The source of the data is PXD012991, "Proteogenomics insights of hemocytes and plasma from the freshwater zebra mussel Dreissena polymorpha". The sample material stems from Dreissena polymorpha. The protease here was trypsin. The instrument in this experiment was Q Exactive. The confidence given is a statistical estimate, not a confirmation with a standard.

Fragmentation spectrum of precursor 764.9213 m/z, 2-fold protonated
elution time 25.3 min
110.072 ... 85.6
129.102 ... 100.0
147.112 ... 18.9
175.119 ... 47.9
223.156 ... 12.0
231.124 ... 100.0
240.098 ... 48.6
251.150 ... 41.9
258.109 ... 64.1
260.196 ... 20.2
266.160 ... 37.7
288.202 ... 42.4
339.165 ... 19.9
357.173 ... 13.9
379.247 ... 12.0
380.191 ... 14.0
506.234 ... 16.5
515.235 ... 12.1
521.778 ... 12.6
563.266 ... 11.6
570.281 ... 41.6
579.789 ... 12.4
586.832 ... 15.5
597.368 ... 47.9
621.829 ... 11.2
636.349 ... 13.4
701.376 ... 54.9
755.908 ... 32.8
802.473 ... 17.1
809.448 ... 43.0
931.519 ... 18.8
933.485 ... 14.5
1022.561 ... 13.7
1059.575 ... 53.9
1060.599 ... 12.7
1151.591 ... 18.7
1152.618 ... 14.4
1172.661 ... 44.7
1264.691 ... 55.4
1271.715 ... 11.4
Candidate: EQVLQEKEKELR
Confidence: firm
Mass error: +1.6 ppm; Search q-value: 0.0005; From protein: Septin (DPMN_013762, A0A9D4N610); Location: 391-402; Taxon: Dreissena polymorpha; Order not fixed by the main ion series: E1-Q2, K7-E10
Peak annotations: 175.119 is y1, 240.098 is b2-H2O, 258.109 is b2, 288.202 is y2, 339.165 is b3-H2O, 357.173 is b3, 521.778 is y8-NH3^2, 586.832 is y9^2, 755.908 is precursor-H2O^2, 802.473 is y6, 931.519 is y7, 1059.575 is y8, 1172.661 is y9, 1271.715 is y10
Another precursor seems to contribute: KHLEVNPDHSIIK [z=2] - 147.112 is y1, 260.196 is y2, 266.160 is b2, 597.368 is y5, 809.448 is y7, 1022.561 is y9, 1264.691 is y11